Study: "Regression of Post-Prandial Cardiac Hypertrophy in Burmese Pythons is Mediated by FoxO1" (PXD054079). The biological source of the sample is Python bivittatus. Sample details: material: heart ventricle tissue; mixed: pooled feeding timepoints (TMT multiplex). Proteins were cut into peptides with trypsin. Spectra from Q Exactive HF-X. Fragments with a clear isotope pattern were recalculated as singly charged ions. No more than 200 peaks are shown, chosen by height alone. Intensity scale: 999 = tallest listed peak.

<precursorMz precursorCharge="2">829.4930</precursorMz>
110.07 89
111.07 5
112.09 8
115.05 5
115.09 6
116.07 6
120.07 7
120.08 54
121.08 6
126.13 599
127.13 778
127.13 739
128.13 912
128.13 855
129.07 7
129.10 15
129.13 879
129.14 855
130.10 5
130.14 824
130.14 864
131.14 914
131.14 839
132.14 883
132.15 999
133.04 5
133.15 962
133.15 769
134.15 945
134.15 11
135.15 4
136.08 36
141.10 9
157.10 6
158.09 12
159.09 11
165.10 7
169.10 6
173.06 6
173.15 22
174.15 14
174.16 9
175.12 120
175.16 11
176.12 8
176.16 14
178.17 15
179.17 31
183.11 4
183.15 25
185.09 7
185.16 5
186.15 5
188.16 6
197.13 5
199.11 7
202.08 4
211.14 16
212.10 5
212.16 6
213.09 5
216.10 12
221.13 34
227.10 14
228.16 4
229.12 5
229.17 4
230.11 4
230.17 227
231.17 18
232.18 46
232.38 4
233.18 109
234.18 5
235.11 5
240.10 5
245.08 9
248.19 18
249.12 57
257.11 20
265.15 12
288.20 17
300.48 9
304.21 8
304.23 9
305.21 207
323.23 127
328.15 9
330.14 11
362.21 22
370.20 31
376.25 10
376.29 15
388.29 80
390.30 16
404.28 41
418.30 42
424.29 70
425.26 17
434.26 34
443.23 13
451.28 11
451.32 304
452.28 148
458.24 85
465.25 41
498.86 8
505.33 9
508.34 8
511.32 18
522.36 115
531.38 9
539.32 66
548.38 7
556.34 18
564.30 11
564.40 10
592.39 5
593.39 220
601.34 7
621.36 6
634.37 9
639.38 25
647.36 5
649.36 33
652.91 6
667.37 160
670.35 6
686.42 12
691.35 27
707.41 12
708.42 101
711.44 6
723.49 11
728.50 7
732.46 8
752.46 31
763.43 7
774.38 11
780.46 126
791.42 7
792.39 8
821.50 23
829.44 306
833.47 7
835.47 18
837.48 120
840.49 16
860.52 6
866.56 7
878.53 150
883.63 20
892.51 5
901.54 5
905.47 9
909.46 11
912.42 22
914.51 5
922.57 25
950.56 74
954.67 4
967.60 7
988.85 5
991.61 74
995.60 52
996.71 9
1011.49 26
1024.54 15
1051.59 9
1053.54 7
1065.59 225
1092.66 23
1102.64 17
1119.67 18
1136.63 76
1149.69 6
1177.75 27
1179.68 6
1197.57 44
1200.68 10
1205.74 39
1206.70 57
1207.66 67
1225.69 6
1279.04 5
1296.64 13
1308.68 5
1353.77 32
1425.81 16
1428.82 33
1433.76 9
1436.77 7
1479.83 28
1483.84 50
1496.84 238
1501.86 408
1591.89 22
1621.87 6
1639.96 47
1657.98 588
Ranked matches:
* (tmtpro)-FSQLGLDAAK(tmtpro), probability 99%
Modifications: a TMTpro tag on the N-terminus and a TMTpro tag on K10; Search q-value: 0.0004; From protein: TGF-beta-activated kinase 1 and MAP3K7-binding protein 1 (TAB1, A0A9F2NUV7); Residues: 218-227; Species: Python bivittatus; Neutral mass: 1656.971 Da; Stretches of unproven order: none
Identified fragments: 132.15 reporter, 133.15 reporter, 134.15 reporter, 131.14 reporter, 128.13 reporter, 132.14 reporter, 129.13 reporter, 130.14 reporter, 128.13 reporter, 129.14 reporter, 131.14 reporter, 130.14 reporter, 127.13 reporter, 133.15 reporter, 127.13 reporter, 126.13 reporter, 1657.98 parent, 451.32 y1, 1065.59 b7, 593.39 y3, 305.21 cleaved tag, 667.37 b3, 878.53 y6, 452.28 b1, 780.46 b4, 837.48 b5, 522.36 y2, 708.42 y4, 1136.63 b8, 991.61 y7, 950.56 b6, 424.29 a1, 1207.66 b9, 539.32 b2, 1206.70 y9, 120.08 immonium F, 649.36 b3-H2O, 752.46 a4, 922.57 a6, 639.38 a3, 821.50 y5, 1119.67 y8, 511.32 a2, 1102.64 y8-NH3, 134.15 reporter, 505.33 y2-NH3, 763.43 b4-NH3, 860.52 y6-H2O, 121.08 immonium F M+1, 135.15 reporter